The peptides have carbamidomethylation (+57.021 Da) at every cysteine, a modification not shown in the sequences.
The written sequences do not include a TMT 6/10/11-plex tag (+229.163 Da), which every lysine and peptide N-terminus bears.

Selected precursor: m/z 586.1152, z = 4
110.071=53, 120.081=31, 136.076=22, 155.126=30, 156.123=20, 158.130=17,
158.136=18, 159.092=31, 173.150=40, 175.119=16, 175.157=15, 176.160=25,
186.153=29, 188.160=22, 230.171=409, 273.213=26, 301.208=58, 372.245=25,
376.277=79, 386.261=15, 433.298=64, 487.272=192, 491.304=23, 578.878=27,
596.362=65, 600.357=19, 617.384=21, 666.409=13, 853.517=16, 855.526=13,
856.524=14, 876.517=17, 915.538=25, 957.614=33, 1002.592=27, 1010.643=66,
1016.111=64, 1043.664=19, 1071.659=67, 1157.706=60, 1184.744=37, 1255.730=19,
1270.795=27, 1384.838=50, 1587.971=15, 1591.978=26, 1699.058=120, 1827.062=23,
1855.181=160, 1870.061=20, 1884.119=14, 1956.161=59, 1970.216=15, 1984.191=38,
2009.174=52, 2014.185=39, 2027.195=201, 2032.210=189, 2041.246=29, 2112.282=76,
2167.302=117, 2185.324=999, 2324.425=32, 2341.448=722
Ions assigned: 376.277 [y1], 433.298 [y2], 596.362 [y3], 1010.643 [y5], 1157.706 [y6], 1270.795 [y7], 1384.838 [y8], 1855.181 [y10], 1970.216 [y11], 2041.246 [y12], 301.208 [b1], 372.245 [b2], 487.272 [b3], 600.357 [b4], 957.614 [b5], 1071.659 [b6], 1184.744 [b7], 666.409 [b8^2], 273.213 [a1], 1043.664 [a6], 2341.448 [prec], 120.081 [imm F], 136.076 [imm Y], 230.171 [whole tag]
First choice: AADLKNLFGKYGK 0.99
Modifications: only the fixed ones | Chemical formula: C98[13C]16H185N21[15N]4O26 | Mass error: -1.0 ppm | Intensity explained: 47% | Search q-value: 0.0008 | Protein: SAFB-like transcription modulator (SLTM, Q9NWH9) | Position in protein: 397-409 | Precursor neutral mass: 2340.432 Da | Order not shown by the fragments: G9-K10

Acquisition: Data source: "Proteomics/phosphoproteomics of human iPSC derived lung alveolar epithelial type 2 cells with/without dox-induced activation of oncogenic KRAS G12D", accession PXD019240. The sample was sourced from Homo sapiens. The sample: strain: iPSC line with NKX2-1 GFP and SFTPC tdTomato reporters; material: iPSC-derived alveolar epithelial type 2 cells; genotype: doxycycline-inducible KRAS G12D in AAVS1; extract: whole proteome; tmt mix: doxycycline vs vehicle. The digest was prepared with trypsin. The instrument used was Q Exactive HF-X. Note that fragments of known charge are reported as if singly charged.